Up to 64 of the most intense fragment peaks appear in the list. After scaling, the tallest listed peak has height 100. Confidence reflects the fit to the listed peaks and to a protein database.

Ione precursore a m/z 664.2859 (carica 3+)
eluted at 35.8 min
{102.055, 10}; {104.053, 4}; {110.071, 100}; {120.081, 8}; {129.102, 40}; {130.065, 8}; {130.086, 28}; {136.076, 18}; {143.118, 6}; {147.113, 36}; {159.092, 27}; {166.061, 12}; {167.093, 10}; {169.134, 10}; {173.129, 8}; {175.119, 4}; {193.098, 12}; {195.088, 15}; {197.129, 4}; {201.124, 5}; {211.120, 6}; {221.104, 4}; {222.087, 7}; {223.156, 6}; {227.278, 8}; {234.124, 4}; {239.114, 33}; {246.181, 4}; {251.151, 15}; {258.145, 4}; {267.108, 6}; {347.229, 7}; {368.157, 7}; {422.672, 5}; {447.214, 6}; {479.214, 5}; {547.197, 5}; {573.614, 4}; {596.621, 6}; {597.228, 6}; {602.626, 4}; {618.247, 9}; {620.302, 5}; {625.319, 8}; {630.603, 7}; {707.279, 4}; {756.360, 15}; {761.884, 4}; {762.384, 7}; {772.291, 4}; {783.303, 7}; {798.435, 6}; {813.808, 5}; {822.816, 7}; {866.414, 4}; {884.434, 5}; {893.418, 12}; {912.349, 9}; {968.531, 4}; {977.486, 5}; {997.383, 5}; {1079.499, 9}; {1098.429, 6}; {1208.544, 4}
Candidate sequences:
1) THEDNWEWHMYDTVK, 99%
Mods: none
Intensity explained: 69%
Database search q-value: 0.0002
Cleavage: one end was not made by the enzyme
Stretches of unproven order: D4-N5, Y11-D12
Identified fragments: immonium H (110.071), y1-H2O (129.102), y1 (147.113), b2 (239.114), y1-NH3 (130.086), immonium W (159.092), immonium Y (136.076), y6 (756.360), y7 (893.418), immonium E (102.055), b7 (912.349), b9++ (618.247), y8 (1079.499), y5 (625.319), int(TV-CO) (173.129), y3 (347.229), b3 (368.157), b12++ (822.816), b6 (783.303), y14+++ (630.603), int(HE) (267.108), y7++ (447.214), b5 (597.228), a2 (211.120), b8 (1098.429), int(TV) (201.124), b12-H2O++ (813.808), int(HMYD) (547.197), int(YDTV) (479.214), y2 (246.181), immonium M (104.053), b2-H2O (221.104), y9 (1208.544)

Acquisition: The peptides result from digestion with trypsin. Note that fragmentation was by HCD.